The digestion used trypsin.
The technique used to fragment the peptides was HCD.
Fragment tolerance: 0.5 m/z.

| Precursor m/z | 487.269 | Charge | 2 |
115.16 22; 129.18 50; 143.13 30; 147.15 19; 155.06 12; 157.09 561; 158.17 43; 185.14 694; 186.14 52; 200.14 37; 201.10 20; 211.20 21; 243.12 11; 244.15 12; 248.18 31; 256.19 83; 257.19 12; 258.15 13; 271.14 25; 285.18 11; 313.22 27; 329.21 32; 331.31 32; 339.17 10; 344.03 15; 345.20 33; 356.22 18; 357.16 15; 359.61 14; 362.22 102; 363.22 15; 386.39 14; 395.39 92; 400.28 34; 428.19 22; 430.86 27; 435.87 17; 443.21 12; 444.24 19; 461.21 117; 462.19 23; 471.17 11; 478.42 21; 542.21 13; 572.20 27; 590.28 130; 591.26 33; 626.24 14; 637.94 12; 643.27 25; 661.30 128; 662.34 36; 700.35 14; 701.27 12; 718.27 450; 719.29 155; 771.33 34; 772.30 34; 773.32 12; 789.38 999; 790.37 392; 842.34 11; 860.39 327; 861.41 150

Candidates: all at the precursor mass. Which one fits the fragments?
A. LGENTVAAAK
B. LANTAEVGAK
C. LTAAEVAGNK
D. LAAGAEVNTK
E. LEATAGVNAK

The answer is D. Matched b and y ions stand at 3 for A, 8 for B, 5 for C, 16 for D and 5 for E.

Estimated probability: 99%
Fragment assignments:
ion	m/z
y2	248.18
y3	362.22
y4	461.21
y5	590.28
y6	661.30
y6++	331.31
y7	718.27
y8	789.38
y8++	395.39
y9	860.39
y9++	430.86
b2	185.14
b3	256.19
b4	313.22
y3-NH3	345.20
y5-H2O	572.20
y6-H2O	643.27
y8-H2O	771.33
y8-NH3	772.30
a2	157.09
prec-H2O++	478.42
y3 iso1	363.22
y4 iso1	462.19
y5 iso1	591.26
y6 iso1	662.34
y7 iso1	719.29
y8-NH3 iso1	773.32
y8 iso1	790.37
y9 iso1	861.41